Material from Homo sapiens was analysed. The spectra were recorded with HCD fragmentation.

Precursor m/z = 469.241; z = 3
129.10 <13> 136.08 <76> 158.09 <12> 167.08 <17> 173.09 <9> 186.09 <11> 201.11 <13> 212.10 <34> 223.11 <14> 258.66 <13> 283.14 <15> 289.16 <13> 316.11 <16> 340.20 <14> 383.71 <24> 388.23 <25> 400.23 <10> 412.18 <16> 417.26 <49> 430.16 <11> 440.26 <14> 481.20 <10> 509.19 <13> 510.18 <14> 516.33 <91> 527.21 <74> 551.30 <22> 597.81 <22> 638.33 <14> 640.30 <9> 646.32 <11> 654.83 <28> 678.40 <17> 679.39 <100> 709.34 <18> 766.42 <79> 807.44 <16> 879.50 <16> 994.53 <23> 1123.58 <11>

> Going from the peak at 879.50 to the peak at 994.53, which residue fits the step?
The gap equals 115.03 and corresponds to aspartate (D), which has a residue mass of 115.03.

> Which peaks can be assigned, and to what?
417.26: y(3) +NRK, 516.33: y(4) +V, 258.66: y(4)++, 679.39: y(5) +Y, 340.20: y(5)++, 766.42: y(6) +S, 383.71: y(6)++, 879.50: y(7) +L, 440.26: y(7)++, 994.53: y(8) +D, 1123.58: y(9) +E, 597.81: y(10)++ +A, 654.83: y(11)++ +N, 212.10: b(2) +PN, 283.14: b(3) +A, 412.18: b(4) +E, 527.21: b(5) +D, 640.30: b(6) +L, 129.10: y(1)-H2O, 400.23: y(3)-NH3, 646.32: y(11)-NH3++, 509.19: b(5)-H2O, 510.18: b(5)-NH3, 158.09: int. NA-CO, 186.09: int. NA, 316.11: int. AED, 430.16: int. NAED, 136.08: immonium Y

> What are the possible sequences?
1. PNAEDLSYVNRK: 0.99

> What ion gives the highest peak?
Peak at m/z 679.39, assigned y(5): the last 5 residues (YVNRK), charge 1+.

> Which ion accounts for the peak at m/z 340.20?
At m/z 340.20: y(5)++, corresponding to the last 5 residues (YVNRK), charge 2+.